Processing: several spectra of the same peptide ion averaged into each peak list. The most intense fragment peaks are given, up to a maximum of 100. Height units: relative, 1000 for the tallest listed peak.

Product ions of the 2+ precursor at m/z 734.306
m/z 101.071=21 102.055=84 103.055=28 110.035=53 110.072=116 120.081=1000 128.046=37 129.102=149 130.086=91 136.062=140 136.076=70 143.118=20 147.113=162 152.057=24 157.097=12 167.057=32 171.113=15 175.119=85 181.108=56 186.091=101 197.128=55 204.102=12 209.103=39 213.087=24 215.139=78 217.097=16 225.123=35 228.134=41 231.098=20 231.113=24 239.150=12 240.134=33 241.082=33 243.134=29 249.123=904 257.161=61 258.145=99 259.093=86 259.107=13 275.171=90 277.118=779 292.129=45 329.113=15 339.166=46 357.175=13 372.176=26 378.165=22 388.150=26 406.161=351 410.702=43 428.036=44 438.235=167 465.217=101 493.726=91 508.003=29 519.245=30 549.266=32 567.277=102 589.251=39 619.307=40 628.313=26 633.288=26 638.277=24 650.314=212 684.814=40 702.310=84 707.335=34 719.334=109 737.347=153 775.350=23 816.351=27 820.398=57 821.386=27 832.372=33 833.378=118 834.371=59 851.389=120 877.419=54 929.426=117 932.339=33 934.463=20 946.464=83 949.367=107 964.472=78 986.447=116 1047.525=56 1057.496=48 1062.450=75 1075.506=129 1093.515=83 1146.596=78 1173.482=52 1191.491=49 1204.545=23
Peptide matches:
1. FEELNST(ph)EYQK (75%)
2. FEELNS(ph)TEYQK (20%)
Positional isomers that this scan does not fully resolve.
From protein: Energy-dependent translational throttle protein EttA (ettA, P0A9W3) | Location: 294-304
Peak identities, taking the likeliest candidate: imm(Q) = 101.071; imm(E) = 102.055; imm(F) = 120.081; y1-H2O = 129.102; y1-NH3 = 130.086; imm(Y) = 136.076; y1 = 147.113; int(EL-CO) = 215.139; int(EL-H2O) = 225.123; int(LN) = 228.134; int(EE-CO) = 231.098; int(EE-H2O) = 241.082; int(EL) = 243.134; a2 = 249.123; y2-H2O = 257.161; y2-NH3 = 258.145; int(EE) = 259.093; b2-H2O = 259.107; y2 = 275.171; b2 = 277.118; int(YQ) = 292.129; int(ELN-H2O) = 339.166; int(ELN) = 357.175; int(EEL) = 372.176; a3 = 378.165; b3-H2O = 388.150; b3 = 406.161; y3 = 438.235; b4 = 519.245; y4-H2O = 549.266; y4 = 567.277; b5 = 633.288; y5-H3PO4 = 650.314; b6-H2O = 702.310; y6-H3PO4 = 737.347; y7-H3PO4 = 851.389; y7-NH3 = 932.339; y7 = 949.367; y8-H3PO4 = 964.472; y8 = 1062.450; y9-H3PO4 = 1093.515; y9-H2O = 1173.482; y9 = 1191.491

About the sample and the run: Sample origin: Escherichia coli. The fragmentation method was HCD.